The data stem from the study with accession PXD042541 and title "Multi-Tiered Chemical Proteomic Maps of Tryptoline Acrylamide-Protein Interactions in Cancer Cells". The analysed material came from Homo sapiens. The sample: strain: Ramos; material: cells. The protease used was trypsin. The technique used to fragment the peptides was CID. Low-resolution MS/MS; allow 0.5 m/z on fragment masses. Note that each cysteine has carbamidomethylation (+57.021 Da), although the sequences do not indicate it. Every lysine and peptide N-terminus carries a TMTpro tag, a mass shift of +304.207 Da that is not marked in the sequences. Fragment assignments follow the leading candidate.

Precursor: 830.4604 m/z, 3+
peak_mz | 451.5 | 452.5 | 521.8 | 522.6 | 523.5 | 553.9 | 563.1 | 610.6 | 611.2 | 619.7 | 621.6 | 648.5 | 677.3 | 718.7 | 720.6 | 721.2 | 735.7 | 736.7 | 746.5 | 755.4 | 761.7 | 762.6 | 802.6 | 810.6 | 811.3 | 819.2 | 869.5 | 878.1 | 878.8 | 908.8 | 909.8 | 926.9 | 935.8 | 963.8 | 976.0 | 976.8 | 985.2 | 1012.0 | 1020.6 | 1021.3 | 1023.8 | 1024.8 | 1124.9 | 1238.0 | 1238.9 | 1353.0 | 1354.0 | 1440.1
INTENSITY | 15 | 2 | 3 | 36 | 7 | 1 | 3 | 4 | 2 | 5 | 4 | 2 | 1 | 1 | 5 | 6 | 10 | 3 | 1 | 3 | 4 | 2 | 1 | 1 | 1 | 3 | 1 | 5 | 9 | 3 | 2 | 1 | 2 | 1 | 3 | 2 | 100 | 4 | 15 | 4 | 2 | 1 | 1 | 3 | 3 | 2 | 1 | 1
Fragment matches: 451.5 [y1 +K] | 522.6 [y2 +A] | 621.6 [y3 +V] | 735.7 [y4 +N] | 648.5 [b3 +TEL] | 761.7 [b4 +L] | 908.8 [b5 +F] | 1238.0 [b8 +DTI] | 619.7 [b8^2] | 720.6 [b10^2 +DS] | 878.1 [b13^2 +SEV] | 610.6 [b8-18^2] | 452.5 [y1 isotope] | 523.5 [y2 isotope] | 736.7 [y4 isotope] | 762.6 [b4 isotope] | 909.8 [b5 isotope] | 1238.9 [b8 isotope]
Proposed sequence: TELLFDTIDSSEVNVAK (confidence 99%)
Mods: only the fixed ones
Monoisotopic mass: 2488.3558 Da
Precursor mass error: +1.4 ppm
Bond coverage: 9 of 16
Protein match: FAST kinase domain-containing protein 1, mitochondrial (FASTKD1, Q53R41)
Location: 216-232
Protein's organism: Homo sapiens
Neutral mass: 2488.359 Da